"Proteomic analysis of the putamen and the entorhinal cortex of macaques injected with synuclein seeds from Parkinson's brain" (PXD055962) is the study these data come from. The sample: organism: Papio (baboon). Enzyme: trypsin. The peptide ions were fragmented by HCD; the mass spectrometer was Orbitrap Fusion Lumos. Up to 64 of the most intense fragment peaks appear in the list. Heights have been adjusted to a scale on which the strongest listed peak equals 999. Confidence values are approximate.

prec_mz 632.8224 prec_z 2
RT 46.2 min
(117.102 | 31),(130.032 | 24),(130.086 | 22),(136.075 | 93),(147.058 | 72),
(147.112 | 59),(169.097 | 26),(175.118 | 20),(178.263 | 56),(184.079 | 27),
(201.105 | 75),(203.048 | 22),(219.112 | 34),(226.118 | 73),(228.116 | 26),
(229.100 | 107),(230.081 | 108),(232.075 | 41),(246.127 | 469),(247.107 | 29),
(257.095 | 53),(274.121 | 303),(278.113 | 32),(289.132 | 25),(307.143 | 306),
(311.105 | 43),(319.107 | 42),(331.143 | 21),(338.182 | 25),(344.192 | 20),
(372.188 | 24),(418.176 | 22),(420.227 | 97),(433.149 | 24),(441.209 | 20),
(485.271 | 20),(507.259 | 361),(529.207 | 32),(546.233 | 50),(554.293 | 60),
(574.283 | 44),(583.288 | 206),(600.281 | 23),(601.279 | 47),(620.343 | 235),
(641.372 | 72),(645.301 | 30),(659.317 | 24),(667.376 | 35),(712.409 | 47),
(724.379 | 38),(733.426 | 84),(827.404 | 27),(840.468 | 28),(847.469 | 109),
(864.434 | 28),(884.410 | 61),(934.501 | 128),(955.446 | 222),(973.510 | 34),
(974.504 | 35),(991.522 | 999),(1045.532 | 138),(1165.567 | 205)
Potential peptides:
* VC[Propionamide]GSNLLSIC[Carbamidomethyl]K (90%)
Modified residues: propionamide on C2 and carbamidomethylation on C10; Elemental formula: C52H93N15O17S2; Calculated mass: 1263.6315 Da; Mass error: -1.0 ppm; Matched intensity: 67%; Cleavages seen: 10 of 10; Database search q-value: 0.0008; Source protein: Myelin proteolipid protein (PLP1, A0A096NXY6); Observed mass: 1263.630 Da
Fragment ions: y1 147.11; y2 307.14; y3 420.23; y4 507.26; y5 620.34; y6 733.43; y7 847.47; y8 934.50; y9 991.52; y10 1165.57; y10 2+ 583.29; b2 274.12; b3 331.14; b4 418.18; b6 645.30; y1-NH3 130.09; y2-H2O 289.13; y9-H2O 973.51; y9-NH3 974.50; y10-H2O 2+ 574.28; b8-H2O 827.40; a2 246.13; internal-C[Propionamide]G 232.08; internal-C[Propionamide]GS 319.11; internal-GSNL 372.19; internal-C[Propionamide]GSN 433.15